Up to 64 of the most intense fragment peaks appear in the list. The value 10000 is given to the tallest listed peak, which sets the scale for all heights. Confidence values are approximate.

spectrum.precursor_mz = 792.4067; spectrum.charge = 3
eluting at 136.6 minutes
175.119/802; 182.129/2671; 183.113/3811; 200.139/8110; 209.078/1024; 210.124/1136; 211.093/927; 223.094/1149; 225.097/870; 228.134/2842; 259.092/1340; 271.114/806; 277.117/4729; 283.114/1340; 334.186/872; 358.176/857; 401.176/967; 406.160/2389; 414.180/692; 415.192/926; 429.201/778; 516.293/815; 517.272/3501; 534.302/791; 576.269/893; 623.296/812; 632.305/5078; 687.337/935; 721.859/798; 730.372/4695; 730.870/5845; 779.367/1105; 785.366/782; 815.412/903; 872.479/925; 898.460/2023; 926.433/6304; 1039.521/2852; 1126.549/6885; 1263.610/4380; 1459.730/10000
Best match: QVFEELGIPVHSIFFDNVER
Probability correct: 99%
Molecular formula: C110H163N27O32 | Precursor mass error: +1.1 ppm | Backbone bonds with an ion: 10 of 19 | Protein: Uncharacterized protein (CHLRE_01g038850v5, A0A2K3E781) | Residues: 210-229 | Protein's organism: Chlamydomonas reinhardtii | Observed mass: 2374.198 Da
Matched peaks: 175.119 y1, 200.139 a2, 210.124 b2-H2O, 225.097 int. HS, 228.134 b2, 259.092 int. EE, 277.117 int. FE, 334.186 int. PVH, 358.176 b3-NH3, 406.160 int. FEE, 517.272 y4, 534.302 int. PVHSI, 632.305 y5, 721.859 y12-NH3++, 730.372 y12++, 730.870 y12++ 13C, 779.367 y6, 898.460 b8-H2O, 926.433 y7, 1039.521 y8, 1126.549 y9, 1263.610 y10, 1459.730 y12

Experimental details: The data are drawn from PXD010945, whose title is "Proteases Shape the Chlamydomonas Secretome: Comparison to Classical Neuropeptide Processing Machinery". The origin of the sample is Chlamydomonas reinhardtii. Sample details: material: soluble secretome of mating gametes; extract: SDS-PAGE gel slice, tryptic digest. Proteins were subjected to digestion with trypsin. Source instrument: Orbitrap Fusion.